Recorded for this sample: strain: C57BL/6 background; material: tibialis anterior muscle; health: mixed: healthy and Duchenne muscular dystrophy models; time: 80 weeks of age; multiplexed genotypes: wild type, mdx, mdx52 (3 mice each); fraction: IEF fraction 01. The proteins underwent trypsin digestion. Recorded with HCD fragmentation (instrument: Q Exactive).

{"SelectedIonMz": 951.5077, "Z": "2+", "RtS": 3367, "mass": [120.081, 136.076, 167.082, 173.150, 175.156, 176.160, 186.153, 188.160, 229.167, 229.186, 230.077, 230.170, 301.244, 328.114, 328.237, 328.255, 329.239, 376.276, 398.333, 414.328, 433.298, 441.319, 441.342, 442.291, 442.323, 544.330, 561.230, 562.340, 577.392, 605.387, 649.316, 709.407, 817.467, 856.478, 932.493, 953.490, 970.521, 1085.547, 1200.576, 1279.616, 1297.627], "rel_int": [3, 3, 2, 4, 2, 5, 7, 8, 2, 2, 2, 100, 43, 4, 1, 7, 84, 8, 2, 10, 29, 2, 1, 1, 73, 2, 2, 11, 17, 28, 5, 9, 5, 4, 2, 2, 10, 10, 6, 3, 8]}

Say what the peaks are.
376.28 → y1
433.30 → y2
562.34 → y3
709.41 → y4
856.48 → y5
970.52 → y6
1085.55 → y7
1200.58 → y8
1297.63 → y9
649.32 → y9²⁺
329.24 → b1
442.32 → b2
605.39 → b3
817.47 → b5
932.49 → b6
544.33 → y3-H2O
953.49 → y6-NH3
1279.62 → y9-H2O
301.24 → a1
414.33 → a2
577.39 → a3
230.08 → internal DN
328.11 → internal PN[Deamidated]D
120.08 → imm. F
136.08 → imm. Y
230.17 → intact tag

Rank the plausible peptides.
[TMT6plex]-VLYPN[Deamidated]DNFFEGK[TMT6plex]
Confidence: 0.99

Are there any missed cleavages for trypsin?
No site was missed.